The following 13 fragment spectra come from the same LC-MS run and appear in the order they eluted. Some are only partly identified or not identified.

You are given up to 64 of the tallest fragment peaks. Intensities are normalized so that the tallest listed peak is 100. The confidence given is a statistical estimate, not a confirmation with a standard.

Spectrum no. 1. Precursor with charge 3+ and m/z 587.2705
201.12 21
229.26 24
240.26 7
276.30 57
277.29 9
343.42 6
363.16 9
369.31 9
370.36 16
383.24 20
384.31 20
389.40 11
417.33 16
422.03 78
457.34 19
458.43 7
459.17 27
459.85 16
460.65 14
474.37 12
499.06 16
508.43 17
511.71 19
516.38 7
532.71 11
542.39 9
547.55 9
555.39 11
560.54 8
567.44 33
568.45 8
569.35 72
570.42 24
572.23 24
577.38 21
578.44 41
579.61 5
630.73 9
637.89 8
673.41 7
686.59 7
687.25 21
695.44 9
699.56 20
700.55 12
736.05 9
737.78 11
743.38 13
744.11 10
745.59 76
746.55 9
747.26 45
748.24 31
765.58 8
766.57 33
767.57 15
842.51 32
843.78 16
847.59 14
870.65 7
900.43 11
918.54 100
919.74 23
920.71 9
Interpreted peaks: 276.30: y2 +TR | 577.38: y5 +GED | 745.59: y7 +PA | 842.51: y8 +P | 422.03: y8^2+ | 457.34: y9^2+ +A | 686.59: y13^2+ | 766.57: y14^2+ +C(+57.02) | 229.26: b2 +VE | 389.40: b3 +C(+57.02) | 847.59: b7 | 918.54: b8 +A | 459.85: b8^2+ | 508.43: b9^2+ +P | 746.55: y7 13C
Peptide candidates:
* VEC(+57.02)SDQKAPPAGEDTR	0.90
Species: Mus musculus
Order not fixed by the main ion series: V1-E2, S4-K7, P10-A11, G12-D14, T15-R16

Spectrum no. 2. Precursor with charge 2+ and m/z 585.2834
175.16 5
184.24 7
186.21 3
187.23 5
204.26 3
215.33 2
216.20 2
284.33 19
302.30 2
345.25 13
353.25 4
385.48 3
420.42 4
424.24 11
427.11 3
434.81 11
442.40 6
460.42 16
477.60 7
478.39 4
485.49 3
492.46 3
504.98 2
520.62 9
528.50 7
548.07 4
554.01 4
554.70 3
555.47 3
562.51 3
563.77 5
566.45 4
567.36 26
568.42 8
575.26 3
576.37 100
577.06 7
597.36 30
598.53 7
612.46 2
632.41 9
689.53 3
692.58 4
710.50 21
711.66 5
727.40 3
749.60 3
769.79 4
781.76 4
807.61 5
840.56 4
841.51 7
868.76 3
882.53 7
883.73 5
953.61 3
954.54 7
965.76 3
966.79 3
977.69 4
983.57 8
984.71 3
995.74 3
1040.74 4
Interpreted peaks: 175.16: y1 +R | 345.25: y3 +AV | 460.42: y4 +D | 597.36: y5 +H | 434.81: y8^2+ +SAL | 983.57: y9 +D | 1040.74: y10 +G | 520.62: y10^2+ | 187.23: b2 +EG | 302.30: b3 +D | 284.33: b3-H2O | 555.47: b6-H2O | 710.50: y6 or b7 | 576.37: precursor-H2O^2+ | 598.53: y5 13C | 984.71: y9 13C
Peptide candidates:
* EGDSALHDAVR	0.99
Species: Mus musculus
Order not fixed by the main ion series: S4-L6, A9-V10

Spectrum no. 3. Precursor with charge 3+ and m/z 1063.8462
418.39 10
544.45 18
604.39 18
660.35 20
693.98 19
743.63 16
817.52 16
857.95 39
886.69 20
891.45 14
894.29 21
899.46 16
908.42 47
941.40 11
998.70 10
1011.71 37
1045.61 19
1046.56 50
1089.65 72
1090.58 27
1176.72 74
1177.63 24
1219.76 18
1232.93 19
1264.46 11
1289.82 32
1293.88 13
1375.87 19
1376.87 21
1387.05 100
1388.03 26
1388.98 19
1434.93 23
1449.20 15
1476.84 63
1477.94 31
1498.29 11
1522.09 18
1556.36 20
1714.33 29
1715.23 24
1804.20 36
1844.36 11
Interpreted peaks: 418.39: y3 +ERN | 604.39: y5 +GE | 891.45: y8 +SSL | 1089.65: y10 +PT | 1176.72: y11 +S | 1289.82: y12 +L | 693.98: y13^2+ +P | 908.42: y17^2+ | 544.45: b5 | 817.52: b8 +DTG | 1375.87: b14 | 1476.84: b15 +T | 1804.20: b18 +PTE | 1293.88: b26^2+ | 1387.05: b28^2+ +GE | 998.70: b20-H2O^2+ | 886.69: a9 | 1090.58: y10 13C | 1177.63: y11 13C | 1376.87: b14 13C | 1477.94: b15 13C
Peptide candidates:
* RSNSVDTGPSSSLSTPTEPLSPTSSLGEERN	0.90
Species: Mus musculus
Order not fixed by the main ion series: R1-V5, D6-G8, P9-S14, P16-E18, P22-T23, S24-L26, G27-E28, E29-N31

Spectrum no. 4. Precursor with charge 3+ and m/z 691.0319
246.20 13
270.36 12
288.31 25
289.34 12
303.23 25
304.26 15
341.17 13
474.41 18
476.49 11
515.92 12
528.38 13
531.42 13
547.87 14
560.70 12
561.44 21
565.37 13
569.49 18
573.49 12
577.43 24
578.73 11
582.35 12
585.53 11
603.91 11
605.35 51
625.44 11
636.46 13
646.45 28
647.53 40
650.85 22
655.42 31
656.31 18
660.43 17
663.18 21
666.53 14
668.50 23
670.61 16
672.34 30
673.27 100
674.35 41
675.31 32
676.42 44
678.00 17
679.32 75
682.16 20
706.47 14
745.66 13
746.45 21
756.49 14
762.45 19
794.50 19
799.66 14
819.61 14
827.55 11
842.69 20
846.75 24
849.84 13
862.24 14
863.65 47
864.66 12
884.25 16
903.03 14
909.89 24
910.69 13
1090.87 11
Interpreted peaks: 474.41: y4 | 561.44: y5 +S | 762.45: y7 +SN | 863.65: y8 +T | 569.49: b10^2+ | 655.42: b12^2+ +AT | 799.66: b15^2+ +SNS | 303.23: a3 | 864.66: y8 13C
Peptide candidates:
* NTDLLRPVDLATSNSAVER	0.90
Species: Mus musculus
Order not fixed by the main ion series: N1-L10, S13-N14, A16-R19

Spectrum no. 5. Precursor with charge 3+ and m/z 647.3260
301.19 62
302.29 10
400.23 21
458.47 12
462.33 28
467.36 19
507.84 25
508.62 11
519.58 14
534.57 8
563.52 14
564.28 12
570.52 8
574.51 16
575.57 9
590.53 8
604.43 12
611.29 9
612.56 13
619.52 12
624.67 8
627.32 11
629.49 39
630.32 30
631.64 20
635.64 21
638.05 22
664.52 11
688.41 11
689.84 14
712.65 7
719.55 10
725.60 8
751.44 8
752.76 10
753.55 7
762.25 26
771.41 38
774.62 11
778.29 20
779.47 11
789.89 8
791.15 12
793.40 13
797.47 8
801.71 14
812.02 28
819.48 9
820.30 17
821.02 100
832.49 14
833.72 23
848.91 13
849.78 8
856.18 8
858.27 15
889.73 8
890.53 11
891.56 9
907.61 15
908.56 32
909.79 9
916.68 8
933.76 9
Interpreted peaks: 604.43: y4 | 778.29: y13^2+ | 907.61: b8 | 762.25: b13^2+ | 916.68: y7-H2O | 712.65: y12-H2O^2+
Peptide candidates:
* QEQIPHSSVTTKWQDR	0.55

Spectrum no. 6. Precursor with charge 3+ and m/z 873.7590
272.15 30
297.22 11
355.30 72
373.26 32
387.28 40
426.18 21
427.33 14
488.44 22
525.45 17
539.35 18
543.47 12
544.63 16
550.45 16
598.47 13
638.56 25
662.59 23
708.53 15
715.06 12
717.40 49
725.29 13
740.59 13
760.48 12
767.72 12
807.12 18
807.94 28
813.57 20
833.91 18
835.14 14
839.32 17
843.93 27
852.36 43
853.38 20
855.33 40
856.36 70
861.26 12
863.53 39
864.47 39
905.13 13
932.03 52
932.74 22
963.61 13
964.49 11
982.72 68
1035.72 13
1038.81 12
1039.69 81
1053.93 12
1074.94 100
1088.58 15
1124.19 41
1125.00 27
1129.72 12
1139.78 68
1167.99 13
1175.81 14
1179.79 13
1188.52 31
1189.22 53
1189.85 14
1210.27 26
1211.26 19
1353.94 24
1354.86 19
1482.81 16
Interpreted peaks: 373.26: y3 +EPK | 488.44: y4 +D | 863.53: y14^2+ | 932.03: y15^2+ +H | 982.72: y16^2+ +T | 1038.81: y17^2+ +L | 1074.94: y18^2+ +A | 1210.27: y21^2+ +AAE | 272.15: b3 +VTA | 1124.19: b20^2+ | 1188.52: b21^2+ +E | 963.61: a10 | 807.12: b15-H2O^2+ or y21^3+
Peptide candidates:
* VTAAEALTHPYFESLRDTEDEPK	0.99
Species: Mus musculus
Order not fixed by the main ion series: V1-T2, A4-E5, P10-E19, P22-K23

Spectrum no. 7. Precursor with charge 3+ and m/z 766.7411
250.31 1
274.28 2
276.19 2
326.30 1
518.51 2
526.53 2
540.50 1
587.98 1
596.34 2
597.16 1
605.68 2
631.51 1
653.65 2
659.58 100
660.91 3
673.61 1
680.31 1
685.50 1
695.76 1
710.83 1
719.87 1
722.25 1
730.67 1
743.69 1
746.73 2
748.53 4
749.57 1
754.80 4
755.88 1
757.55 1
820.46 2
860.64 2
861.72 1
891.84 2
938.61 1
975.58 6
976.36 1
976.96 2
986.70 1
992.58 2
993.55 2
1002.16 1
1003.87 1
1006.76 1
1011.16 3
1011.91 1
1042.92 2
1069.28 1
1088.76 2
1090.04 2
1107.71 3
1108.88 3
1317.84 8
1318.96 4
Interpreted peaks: 975.58: y9-NH3 | 659.58: y6 or b7
Peptide candidates:
* LSSGRASFGSRSLYGLGSSRPR	0.60

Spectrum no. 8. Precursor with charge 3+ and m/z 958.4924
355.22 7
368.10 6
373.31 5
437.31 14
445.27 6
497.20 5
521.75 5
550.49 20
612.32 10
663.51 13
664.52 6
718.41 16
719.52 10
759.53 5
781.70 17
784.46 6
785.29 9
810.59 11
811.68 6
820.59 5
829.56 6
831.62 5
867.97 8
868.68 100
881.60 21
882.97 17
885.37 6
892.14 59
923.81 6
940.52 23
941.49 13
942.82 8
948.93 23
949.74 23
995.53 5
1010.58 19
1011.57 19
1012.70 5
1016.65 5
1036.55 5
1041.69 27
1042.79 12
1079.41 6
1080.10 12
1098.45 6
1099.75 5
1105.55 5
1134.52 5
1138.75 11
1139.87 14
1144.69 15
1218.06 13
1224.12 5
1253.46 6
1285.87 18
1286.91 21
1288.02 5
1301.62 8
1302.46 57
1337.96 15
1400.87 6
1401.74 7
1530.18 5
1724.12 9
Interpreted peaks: 718.41: y7 | 831.62: y8 +L | 1041.69: y10 +PL | 882.97: y17^2+ | 1079.41: y20^2+ +SFC(+57.02) | 1218.06: y22^2+ +FE | 1253.46: y23^2+ +A | 1301.62: y24^2+ +P | 892.14: y25^3+ +A | 785.29: b8-H2O | 1042.79: y10 13C
Peptide candidates:
* SLAPAFESFC(+57.02)QGNRGPLPLLGQSEAVK	0.90
Species: Mus musculus
Order not fixed by the main ion series: S1-L2, F6-E7, S8-C10, Q11-L17, P18-L19, G21-K27

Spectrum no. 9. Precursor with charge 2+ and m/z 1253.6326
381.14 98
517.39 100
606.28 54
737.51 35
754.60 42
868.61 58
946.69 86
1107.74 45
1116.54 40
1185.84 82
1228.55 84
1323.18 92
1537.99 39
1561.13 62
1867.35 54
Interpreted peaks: 517.39: y4 | 946.69: y8 | 1537.99: y13 | 754.60: b6 | 868.61: b7 +N | 1185.84: b10 +TTD | 737.51: b6-NH3
Peptide candidates:
* LNEHFLNTTDFLDTIKSNLDR	0.90
Species: Mus musculus
Order not fixed by the main ion series: L1-L6, T9-D10, F11-D13, T14-S17, N18-R21

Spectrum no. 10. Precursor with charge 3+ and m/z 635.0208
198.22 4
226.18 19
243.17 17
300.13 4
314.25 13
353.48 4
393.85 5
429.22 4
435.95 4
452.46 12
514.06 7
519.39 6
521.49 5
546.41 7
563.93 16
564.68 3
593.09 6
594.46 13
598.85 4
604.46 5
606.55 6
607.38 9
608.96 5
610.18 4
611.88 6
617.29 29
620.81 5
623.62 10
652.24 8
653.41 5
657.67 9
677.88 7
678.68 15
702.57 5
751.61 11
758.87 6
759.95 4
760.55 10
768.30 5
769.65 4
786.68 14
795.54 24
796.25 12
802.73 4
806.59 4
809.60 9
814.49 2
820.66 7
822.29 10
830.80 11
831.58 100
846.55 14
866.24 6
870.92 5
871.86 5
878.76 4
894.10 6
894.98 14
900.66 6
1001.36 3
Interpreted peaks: 657.67: y5 | 820.66: y6 +Y | 702.57: y11^2+ | 795.54: y13^2+ +AD | 894.98: y15^2+ +QA | 243.17: b2 +NQ | 314.25: b3 +A | 786.68: y13-H2O^2+ | 226.18: b2-NH3 | 822.29: y14-H2O^2+ or b14^2+
Peptide candidates:
* NQAADQITKLYHLFLK	0.99
Species: Mus musculus
Order not fixed by the main ion series: A4-D5, Q6-L10, H12-K16

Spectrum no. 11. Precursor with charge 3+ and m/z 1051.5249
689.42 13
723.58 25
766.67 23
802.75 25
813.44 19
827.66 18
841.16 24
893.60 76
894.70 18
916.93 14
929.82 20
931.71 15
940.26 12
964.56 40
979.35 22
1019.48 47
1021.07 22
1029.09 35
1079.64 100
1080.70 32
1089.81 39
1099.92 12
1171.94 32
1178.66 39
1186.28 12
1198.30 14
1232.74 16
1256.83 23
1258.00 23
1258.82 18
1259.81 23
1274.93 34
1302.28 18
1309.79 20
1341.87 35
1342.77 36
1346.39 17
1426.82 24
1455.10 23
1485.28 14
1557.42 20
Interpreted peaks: 893.60: y8 | 964.56: y9 +A | 1079.64: y10 +D | 1178.66: y11 +V | 1341.87: y12 +Y | 940.26: y17^2+ | 1274.93: b11 | 1309.79: b24^2+ | 1346.39: y24-H2O^2+ | 1256.83: b11-H2O | 979.35: b17-H2O^2+ | 841.16: y15^2+ or b15-H2O^2+ | 894.70: y8 13C | 1080.70: y10 13C | 1258.00: b11-H2O 13C | 1342.77: y12 13C
Peptide candidates:
* QGEEFEQKIGQPTLLLYVDAGAETMTQR	0.90
Species: Mus musculus
Order not fixed by the main ion series: Q1-Q11, P12-L16, G21-T24, M25-R28

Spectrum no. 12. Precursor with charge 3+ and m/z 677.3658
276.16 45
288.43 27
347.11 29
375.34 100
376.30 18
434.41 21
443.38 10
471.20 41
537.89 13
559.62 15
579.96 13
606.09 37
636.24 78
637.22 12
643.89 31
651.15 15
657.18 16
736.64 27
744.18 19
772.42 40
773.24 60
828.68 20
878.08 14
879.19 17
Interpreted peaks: 288.43: y2 +IR | 773.24: y6 | 537.89: y9^2+ +MAV | 643.89: y11^2+ +IV | 736.64: y13^2+ +QG | 772.42: y14^2+ +A | 828.68: y15^2+ +I | 878.08: y16^2+ +V | 276.16: b2 +C(+57.02)D | 375.34: b3 +V | 559.62: b5 +IA | 579.96: b11^2+ | 376.30: b3 13C
Peptide candidates:
* C(+57.02)DVIAQGIVMAVKDLEIR	0.90
Species: Mus musculus
Order not fixed by the main ion series: C1-D2, Q6-G7, I8-V9, M10-A11, K13-E16, I17-R18

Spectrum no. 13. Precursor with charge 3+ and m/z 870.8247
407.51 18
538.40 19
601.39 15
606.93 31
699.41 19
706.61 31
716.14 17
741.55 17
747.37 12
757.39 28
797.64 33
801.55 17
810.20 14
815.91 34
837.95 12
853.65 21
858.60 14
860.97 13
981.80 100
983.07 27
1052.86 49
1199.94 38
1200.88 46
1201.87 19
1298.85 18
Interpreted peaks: 407.51: y3 +LFK | 797.64: y6 +NYI | 981.80: y8 +LA | 1052.86: y9 +A | 1199.94: y10 +F | 1298.85: y11 +V | 853.65: b8 | 706.61: b13^2+ | 815.91: b15^2+ +FA
Peptide candidates:
* IAEAVKKLDQDTVFALANYILFK	0.90
Order not fixed by the main ion series: I1-L8, D9-T12, L16-A17, N18-I20, L21-K23

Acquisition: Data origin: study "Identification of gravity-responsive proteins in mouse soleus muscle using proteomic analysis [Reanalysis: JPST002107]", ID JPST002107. Organism: Mus musculus. Conditions of this sample: strain: C57BL/6J; material: soleus muscle; treatment: spaceflight. For digestion, trypsin was used. Mass spectrometer: LTQ Orbitrap Elite. Fragment tolerance: 0.5 m/z.